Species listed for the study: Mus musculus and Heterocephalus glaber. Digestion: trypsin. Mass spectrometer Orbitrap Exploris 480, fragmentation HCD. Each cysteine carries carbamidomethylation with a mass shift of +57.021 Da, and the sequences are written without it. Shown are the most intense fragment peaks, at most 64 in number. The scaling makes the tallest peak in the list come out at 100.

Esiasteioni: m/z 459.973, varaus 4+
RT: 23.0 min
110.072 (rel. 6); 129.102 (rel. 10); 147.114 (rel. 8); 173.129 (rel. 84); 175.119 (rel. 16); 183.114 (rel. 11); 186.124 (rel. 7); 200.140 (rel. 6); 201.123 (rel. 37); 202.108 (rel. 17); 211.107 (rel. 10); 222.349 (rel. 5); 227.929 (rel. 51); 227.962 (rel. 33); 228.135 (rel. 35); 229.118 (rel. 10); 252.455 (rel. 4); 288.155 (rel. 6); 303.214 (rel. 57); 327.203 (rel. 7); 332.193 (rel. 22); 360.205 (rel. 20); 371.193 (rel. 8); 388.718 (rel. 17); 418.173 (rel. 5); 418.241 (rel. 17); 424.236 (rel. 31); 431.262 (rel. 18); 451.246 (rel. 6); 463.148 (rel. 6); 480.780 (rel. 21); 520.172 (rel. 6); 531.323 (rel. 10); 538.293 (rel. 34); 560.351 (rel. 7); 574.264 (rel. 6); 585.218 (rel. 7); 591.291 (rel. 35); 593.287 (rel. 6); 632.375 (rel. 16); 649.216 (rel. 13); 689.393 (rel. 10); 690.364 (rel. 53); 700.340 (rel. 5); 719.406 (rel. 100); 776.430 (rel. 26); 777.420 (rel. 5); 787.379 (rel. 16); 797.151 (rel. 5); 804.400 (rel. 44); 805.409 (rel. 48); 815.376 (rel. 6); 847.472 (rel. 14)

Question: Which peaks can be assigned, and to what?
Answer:
175.119 y1 +R
303.214 y2 +K
560.351 y4 +EK
689.393 y5 +E
776.430 y6 +S
388.718 y6 2+
847.472 y7 +A
424.236 y7 2+
480.780 y8 2+ +L
538.293 y9 2+ +D
463.148 b4
520.172 b5 +G
649.216 b6 +E
585.218 b6-CH4SO

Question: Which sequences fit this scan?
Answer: AM(+15.99)EN(+0.98)GEIDLASEEKKR
Chance of being right: 0.95
Not ruled out: none

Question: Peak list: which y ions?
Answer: y1, y2, y4, y5, y6, y7, y8 and y9.

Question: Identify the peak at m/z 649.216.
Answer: m/z 649.216 corresponds to b6, i.e. the first 6 residues (AMENGE), charge 1+.

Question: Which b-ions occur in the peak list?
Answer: b4, b5 and b6.

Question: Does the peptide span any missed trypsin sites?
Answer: Missed sites: 2, after K14 and K15.